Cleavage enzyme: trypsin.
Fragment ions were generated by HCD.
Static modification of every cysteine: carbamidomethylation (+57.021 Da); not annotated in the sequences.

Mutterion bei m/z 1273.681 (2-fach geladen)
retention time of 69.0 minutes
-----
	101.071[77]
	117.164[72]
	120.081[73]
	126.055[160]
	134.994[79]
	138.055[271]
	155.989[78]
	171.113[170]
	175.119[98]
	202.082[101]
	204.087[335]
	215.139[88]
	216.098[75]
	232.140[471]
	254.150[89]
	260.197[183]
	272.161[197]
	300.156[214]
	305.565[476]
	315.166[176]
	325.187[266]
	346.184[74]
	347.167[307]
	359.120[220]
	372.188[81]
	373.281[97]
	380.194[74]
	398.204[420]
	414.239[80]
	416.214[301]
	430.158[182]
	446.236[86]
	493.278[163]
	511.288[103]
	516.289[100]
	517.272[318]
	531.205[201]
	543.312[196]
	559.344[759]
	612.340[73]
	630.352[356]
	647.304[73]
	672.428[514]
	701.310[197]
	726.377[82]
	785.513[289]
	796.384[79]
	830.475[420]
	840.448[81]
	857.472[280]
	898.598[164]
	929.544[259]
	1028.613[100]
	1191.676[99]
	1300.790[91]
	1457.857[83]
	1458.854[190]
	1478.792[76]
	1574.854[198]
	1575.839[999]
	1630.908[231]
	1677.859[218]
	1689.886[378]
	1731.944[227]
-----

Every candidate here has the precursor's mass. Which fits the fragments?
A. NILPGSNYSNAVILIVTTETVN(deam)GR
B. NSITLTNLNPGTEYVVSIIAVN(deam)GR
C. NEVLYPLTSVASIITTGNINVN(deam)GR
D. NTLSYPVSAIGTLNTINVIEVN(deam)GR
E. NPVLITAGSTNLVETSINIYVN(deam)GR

The peptide is NSITLTNLNPGTEYVVSIIAVN(deam)GR (B). Compare the matched b and y ions: 4 for A, 17 for B, 4 for C, 6 for D and 5 for E.

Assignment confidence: near certain, 99%
Peak labels: 171.113 = internal-AV | 175.119 = y1 | 202.082 = b2 | 215.139 = internal-IT | 216.098 = internal-TN | 232.140 = y2 | 315.166 = b3 | 325.187 = internal-LNP | 347.167 = y3 | 398.204 = b4-H2O | 416.214 = b4 | 446.236 = y4 | 511.288 = b5-H2O | 517.272 = y5 | 612.340 = b6-H2O | 630.352 = b6 | 647.304 = internal-PGTEYV | 726.377 = b7-H2O | 830.475 = y8 | 840.448 = b8-NH3 | 857.472 = b8 | 929.544 = y9 | 1028.613 = y10 | 1191.676 = y11 | 1478.792 = y14 | 1575.839 = y15 | 1689.886 = y16